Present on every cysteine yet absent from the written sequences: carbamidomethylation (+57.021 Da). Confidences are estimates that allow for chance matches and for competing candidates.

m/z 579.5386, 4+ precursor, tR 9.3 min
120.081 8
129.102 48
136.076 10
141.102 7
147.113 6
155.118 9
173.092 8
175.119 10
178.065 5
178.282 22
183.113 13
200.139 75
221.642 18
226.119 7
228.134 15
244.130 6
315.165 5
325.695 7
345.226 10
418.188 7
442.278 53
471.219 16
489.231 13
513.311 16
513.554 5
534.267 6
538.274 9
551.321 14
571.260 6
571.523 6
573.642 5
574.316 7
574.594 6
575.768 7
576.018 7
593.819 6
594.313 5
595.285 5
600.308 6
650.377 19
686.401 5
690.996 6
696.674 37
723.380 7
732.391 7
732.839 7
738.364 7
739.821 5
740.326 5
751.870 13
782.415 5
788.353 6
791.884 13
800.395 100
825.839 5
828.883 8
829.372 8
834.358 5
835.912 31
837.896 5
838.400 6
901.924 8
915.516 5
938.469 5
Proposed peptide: NISSDKAPGSGDRASGSSQAPGLR
Estimated confidence: confident, 99%
Calculated monoisotopic mass: 2314.1262 Da
Precursor error: -0.4 ppm
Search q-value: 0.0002
From protein: A-kinase anchor protein 3 (Akap3, O88987)
Measured neutral mass: 2314.125 Da
Residues whose order the peaks leave open: N1-I2, S4-D5, G9-D12, R13-S18, G22-L23
Fragment matches: {"y1+ +R": 175.119, "y3+ +GL": 345.226, "y4+ +P": 442.278, "y4++": 221.642, "y5+ +A": 513.311, "y12++": 593.819, "y16++": 751.870, "y17++ +P": 800.395, "y18++ +A": 835.912, "y19+++ +K": 600.308, "y22+++ +SSD": 696.674, "b2+ +NI": 228.134, "b3+ +S": 315.165, "b18++": 837.896, "b19++ +Q": 901.924, "y17-NH3++": 791.884, "b18-H2O++": 828.883, "b18-NH3++": 829.372, "a2+": 200.139, "int APG": 226.119, "int DK": 244.130, "b18++ 13C": 838.400}

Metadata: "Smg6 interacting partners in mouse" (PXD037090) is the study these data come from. Species of origin: Mus musculus. Sample details: material: chromatoid body from testis; genotype: control (Smg6 floxed, Ngn3-Cre negative); extract: DDX4 immunoprecipitation (chromatoid body isolation). Digest: trypsin. The mass spectrometer used was LTQ Orbitrap Elite, with HCD as the fragmentation method.